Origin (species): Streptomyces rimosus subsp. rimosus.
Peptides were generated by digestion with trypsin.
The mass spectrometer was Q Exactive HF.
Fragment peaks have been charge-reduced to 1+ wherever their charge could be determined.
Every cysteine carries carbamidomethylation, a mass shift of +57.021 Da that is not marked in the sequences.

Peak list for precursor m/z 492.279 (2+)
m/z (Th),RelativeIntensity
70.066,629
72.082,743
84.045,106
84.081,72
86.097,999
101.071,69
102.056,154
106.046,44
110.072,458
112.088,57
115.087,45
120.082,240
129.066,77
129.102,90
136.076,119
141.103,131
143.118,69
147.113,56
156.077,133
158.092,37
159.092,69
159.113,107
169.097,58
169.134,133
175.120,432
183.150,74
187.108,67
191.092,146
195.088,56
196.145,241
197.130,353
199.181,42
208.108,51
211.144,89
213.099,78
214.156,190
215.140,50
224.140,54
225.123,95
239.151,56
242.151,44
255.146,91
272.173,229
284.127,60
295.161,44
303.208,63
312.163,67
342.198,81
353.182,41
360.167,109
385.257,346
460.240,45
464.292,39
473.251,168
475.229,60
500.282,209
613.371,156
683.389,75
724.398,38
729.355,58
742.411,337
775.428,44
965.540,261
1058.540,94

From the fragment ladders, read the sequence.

Precursor neutral mass is 982.543 Da (m/z 492.279, charge state 2+).

We read the y series from the C-terminus, starting from water plus a proton (19.018):
y1 175.120: +156.102 = R
y2 272.173: +97.053 = P
y3 385.257: +113.084 = L/I
y4 500.282: +115.025 = D
y5 613.371: +113.089 = L/I
y6 742.411: +129.040 = E
The last y ion falls 241.14 short of MH+, which corresponds to tentatively L/I + Q, order unknown

Combined: (241.14 Da)ELDLPR. These steps give only the mass of each gap. Mass does not tell L from I, so L stands for either.

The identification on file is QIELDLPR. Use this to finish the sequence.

241.14 Da is QI, whose residues add up to 241.143.
The peptide's calculated mass is 982.545 Da.

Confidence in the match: 99%
Peaks accounted for: 70.066 P immonium; 84.045 E-H2O immonium; 86.097 L/I immonium; 101.071 a_1; 102.056 E immonium; 112.088 R-NH3 immonium; 158.092 y_1-NH3; 175.120 y_1; 183.150 int. LP-CO; 211.144 int. LP; 214.156 a_2; 224.140 b_2-H2O; 225.123 b_2-NH3; 242.151 b_2; 255.146 y_2-NH3; 272.173 y_2; 353.182 b_3-H2O; 385.257 y_3; 500.282 y_4; 613.371 y_5; 724.398 y_6-H2O; 742.411 y_6